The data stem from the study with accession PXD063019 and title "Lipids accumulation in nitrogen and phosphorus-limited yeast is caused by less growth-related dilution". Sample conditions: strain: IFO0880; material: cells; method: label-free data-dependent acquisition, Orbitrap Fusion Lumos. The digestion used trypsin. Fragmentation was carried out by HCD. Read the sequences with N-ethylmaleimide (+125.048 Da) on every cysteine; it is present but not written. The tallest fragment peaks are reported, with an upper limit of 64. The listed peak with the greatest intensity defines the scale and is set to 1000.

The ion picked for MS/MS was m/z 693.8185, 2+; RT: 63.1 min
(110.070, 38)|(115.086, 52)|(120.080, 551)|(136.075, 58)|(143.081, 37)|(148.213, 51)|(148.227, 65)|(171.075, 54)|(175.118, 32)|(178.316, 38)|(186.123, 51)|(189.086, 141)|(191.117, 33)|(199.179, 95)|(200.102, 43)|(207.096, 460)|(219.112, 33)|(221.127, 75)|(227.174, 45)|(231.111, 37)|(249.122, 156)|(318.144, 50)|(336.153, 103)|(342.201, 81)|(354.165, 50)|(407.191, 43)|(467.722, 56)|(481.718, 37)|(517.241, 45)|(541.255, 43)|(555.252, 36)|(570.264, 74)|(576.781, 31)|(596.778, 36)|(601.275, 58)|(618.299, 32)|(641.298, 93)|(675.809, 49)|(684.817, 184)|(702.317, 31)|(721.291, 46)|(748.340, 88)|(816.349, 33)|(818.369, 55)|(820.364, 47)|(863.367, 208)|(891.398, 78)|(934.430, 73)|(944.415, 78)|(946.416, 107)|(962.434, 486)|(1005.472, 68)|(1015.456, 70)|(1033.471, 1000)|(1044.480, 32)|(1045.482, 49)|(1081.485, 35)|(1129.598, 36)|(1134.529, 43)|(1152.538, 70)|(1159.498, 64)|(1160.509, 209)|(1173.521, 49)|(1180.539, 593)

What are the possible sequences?
* AAGYTHFDVAFTS (99%)

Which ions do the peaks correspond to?
207.10 = y2 +TS; 354.17 = y3 +F; 143.08 = b2 +AA; 200.10 = b3 +G; 601.28 = b6 +YTH; 748.34 = b7 +F; 863.37 = b8 +D; 962.43 = b9 +V; 481.72 = b9^2; 1033.47 = b10 +A; 517.24 = b10^2; 1180.54 = b11 +F; 641.30 = b12^2 +T; 189.09 = y2-H2O; 336.15 = y3-H2O; 407.19 = y4-H2O; 944.42 = b9-H2O; 1015.46 = b10-H2O; 115.09 = a2; 1005.47 = a10; 1152.54 = a11; 684.82 = precursor-H2O^2; 191.12 = int(AF-CO); 219.11 = int(AF); 221.13 = int(FT-CO); 231.11 = int(FT-H2O); 249.12 = int(FT); 110.07 = imm. H; 120.08 = imm. F; 136.08 = imm. Y

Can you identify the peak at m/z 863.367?
The peak at m/z 863.367 belongs to b8, i.e. the first 8 residues (AAGYTHFD), charge 1+.